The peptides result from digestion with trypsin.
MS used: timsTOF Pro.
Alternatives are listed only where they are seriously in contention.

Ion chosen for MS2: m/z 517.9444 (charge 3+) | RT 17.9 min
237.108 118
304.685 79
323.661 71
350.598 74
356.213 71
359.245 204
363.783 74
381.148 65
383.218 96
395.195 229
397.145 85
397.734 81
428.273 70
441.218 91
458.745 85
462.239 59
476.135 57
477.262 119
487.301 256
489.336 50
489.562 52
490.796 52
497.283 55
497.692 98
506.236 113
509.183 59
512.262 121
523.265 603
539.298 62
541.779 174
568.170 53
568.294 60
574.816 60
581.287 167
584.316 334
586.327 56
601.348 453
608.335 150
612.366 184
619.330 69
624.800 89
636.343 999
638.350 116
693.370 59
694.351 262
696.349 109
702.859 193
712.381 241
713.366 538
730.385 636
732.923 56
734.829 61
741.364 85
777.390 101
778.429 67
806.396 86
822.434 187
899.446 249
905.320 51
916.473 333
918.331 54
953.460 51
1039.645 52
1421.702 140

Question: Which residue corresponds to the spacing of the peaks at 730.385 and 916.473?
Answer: Gap: 186.088 | Match: tryptophan (W) | Residue mass: 186.079

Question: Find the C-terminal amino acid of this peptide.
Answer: R = arginine.

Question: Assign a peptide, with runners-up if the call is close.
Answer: IQHSGLWENQALR
Chance of being right: 0.99

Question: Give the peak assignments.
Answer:
* 359.245 = y3 +ALR
* 487.301 = y4 +Q
* 601.348 = y5 +N
* 730.385 = y6 +E
* 916.473 = y7 +W
* 458.745 = y7^2
* 523.265 = b5
* 636.343 = b6 +L
* 822.434 = b7 +W
* 584.316 = y5-NH3
* 712.381 = y6-H2O
* 713.366 = y6-NH3
* 899.446 = y7-NH3
* 1421.702 = y12-NH3
* 506.236 = b5-NH3
* 619.330 = b6-NH3
* 512.262 = precursor-NH3^3

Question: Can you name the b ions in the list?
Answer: b5, b6 and b7.